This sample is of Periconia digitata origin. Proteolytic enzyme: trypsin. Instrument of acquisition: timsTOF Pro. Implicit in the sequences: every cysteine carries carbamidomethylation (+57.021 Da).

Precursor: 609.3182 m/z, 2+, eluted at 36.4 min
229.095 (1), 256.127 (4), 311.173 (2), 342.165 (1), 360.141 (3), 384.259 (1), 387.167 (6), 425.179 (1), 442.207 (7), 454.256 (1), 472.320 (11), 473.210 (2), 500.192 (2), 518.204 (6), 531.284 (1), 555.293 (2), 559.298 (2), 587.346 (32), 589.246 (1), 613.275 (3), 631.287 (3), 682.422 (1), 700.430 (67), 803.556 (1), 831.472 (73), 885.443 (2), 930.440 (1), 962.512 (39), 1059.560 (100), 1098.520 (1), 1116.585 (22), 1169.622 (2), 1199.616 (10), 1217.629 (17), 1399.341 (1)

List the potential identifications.
TGPMMLDALIR
Reliability: very strong

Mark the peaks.
472.320 (y4+), 587.346 (y5+), 700.430 (y6+), 831.472 (y7+), 962.512 (y8+), 1059.560 (y9+), 1116.585 (y10+), 256.127 (b3+), 387.167 (b4+), 518.204 (b5+), 631.287 (b6+), 930.440 (b9+), 384.259 (y3-NH3+), 682.422 (y6-H2O+), 500.192 (b5-H2O+), 613.275 (b6-H2O+), 1217.629 (precursor+), 360.141 (PMM internal)

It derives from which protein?
Succinate dehydrogenase [ubiquinone] iron-sulfur subunit, mitochondrial (PDIGIT_LOCUS14779, A0A9W4USW5), residues 105 to 115.

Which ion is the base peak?
That peak, m/z 1059.560, is y9+: the last 9 residues (PMMLDALIR), charge 1+.